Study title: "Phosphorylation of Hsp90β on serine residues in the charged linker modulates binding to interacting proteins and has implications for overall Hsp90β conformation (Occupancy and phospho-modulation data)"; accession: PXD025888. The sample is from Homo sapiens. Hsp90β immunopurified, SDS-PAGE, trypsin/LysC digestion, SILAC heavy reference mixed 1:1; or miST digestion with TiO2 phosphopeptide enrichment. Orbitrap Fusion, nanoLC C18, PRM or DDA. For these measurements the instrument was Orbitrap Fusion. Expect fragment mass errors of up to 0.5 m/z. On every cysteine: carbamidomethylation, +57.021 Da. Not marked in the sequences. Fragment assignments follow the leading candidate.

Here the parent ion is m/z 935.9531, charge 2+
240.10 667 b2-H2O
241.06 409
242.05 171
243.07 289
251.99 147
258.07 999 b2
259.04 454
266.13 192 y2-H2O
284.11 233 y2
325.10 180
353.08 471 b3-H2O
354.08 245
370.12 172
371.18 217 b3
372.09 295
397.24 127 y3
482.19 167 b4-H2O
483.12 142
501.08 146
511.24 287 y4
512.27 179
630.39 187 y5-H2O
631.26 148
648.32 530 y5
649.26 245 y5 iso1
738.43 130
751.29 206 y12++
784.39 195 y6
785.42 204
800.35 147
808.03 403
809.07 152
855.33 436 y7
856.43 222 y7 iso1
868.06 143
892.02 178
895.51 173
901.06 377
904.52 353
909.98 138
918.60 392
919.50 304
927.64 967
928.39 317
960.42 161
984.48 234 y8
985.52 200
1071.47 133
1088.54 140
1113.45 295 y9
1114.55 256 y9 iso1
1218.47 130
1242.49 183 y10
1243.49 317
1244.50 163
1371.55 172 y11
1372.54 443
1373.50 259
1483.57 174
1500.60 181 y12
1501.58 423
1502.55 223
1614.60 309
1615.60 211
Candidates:
1) EQLEEEEEAK(+8)HNLEK(+8) [almost certain]
Chemical formula: C65[13C]12H123N17[15N]4O32
Mass error: -0.6 ppm
Cleavages seen: 12 of 14
Precursor neutral mass: 1869.892 Da